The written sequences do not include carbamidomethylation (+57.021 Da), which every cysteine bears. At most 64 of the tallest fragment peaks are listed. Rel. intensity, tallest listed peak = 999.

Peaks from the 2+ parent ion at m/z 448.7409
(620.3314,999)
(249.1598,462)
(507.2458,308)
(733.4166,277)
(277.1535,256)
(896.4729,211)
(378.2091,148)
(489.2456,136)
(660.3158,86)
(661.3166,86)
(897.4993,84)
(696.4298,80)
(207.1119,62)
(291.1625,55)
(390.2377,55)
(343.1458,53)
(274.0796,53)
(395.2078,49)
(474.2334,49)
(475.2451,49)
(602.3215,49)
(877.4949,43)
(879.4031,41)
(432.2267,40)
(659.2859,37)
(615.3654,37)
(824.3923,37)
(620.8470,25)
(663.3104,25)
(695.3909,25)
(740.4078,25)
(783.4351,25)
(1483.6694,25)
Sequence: YLIESSGK - 0.95
Modified residues: none
Monoisotopic mass: 895.4651 Da
Mass error: +2.4 ppm
Cleavages seen: 4 of 7
Neutral mass: 895.467 Da
Order not fixed by the main ion series: E4-S5, S6-K8
Explained peaks:
249.16 → a(2)
277.15 → b(2)
291.16 → y(3)
390.24 → b(3)
507.25 → y(5)
602.32 → y(6)-H2O
620.33 → y(6)
733.42 → y(7)
896.47 → precursor

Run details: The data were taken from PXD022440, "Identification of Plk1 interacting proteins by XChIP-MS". The origin of the sample is Xenopus laevis. Formaldehyde cross-linked nuclei, sonication, immunoprecipitation with anti-Plk1 or pre-immune serum on protein A Sepharose, short SDS-PAGE, in-gel trypsin digestion; nanoRSLC C18 75 cm, 180 min gradient, TripleTOF 4600, DDA top 20 CID. Conditions of this sample: material: chromatin immunoprecipitate from sperm nuclei replicated in egg extract; extract: formaldehyde cross-linked chromatin immunoprecipitation, in-gel tryptic digest. The protein sample was treated with trypsin for digestion. Acquisition was done on TripleTOF 4600.